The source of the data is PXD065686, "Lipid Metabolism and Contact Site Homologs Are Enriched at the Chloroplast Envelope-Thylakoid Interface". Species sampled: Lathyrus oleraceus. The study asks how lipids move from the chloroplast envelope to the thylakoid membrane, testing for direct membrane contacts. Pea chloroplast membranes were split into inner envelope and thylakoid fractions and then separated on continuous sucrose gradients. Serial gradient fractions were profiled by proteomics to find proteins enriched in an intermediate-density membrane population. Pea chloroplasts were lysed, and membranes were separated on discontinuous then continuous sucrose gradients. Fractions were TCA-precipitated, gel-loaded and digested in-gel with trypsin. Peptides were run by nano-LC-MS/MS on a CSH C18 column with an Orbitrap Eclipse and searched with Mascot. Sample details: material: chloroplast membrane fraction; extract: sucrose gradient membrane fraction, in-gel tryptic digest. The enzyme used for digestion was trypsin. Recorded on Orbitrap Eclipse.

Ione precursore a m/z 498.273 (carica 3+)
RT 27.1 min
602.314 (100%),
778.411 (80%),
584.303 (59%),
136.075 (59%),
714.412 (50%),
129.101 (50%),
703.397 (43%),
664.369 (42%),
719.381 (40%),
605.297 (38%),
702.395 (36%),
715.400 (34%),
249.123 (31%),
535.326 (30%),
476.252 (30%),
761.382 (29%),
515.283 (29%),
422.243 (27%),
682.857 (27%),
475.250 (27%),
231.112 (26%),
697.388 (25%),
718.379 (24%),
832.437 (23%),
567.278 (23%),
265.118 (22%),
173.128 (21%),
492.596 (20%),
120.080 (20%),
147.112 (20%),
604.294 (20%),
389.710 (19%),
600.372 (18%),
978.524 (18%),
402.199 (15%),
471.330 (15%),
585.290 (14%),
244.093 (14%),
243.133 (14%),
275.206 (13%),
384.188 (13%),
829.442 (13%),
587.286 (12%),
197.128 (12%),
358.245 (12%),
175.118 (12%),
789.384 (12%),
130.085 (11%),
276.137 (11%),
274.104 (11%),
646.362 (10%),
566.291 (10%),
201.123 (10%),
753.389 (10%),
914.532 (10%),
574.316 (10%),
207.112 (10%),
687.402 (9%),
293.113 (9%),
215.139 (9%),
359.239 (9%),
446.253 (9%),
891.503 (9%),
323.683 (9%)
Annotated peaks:
b6	602.314
y6	778.411
b6-H2O	584.303
y6-CH4SO	714.412
y1-H2O	129.101
y5	664.369
b7	715.400
y4	535.326
y6-NH3	761.382
b5	515.283
y3	422.243
y12²⁺	682.857
b7-H2O	697.388
int SL-CO	173.128
prec-NH3³⁺	492.596
y1	147.112
y6²⁺	389.710
y5-CH4SO	600.372
y8	978.524
b4	402.199
y4-CH4SO	471.330
b6-NH3	585.290
int NE	244.093
int EI	243.133
y2	275.206
b4-H2O	384.188
b8	829.442
y3-CH4SO	358.245
y1-NH3	130.085
int M(+15.99)K	276.137
int GES	274.104
y5-H2O	646.362
int SL	201.123
y8-CH4SO	914.532
a6	574.316
a7	687.402
int EI-CO	215.139
y7²⁺	446.253
y7	891.503
y5-H2O²⁺	323.683
Top candidate: KGESLSINEIM(+15.99)KK - secure
Modified residues: oxidation on M11 | Protein: Gag-Pol polyprotein/retrotransposon (KIW84_056252, A0A9D4X0Q8) | Position in protein: 95-107 | Organism: Pisum sativum | Residues the ladder does not order: G2-S4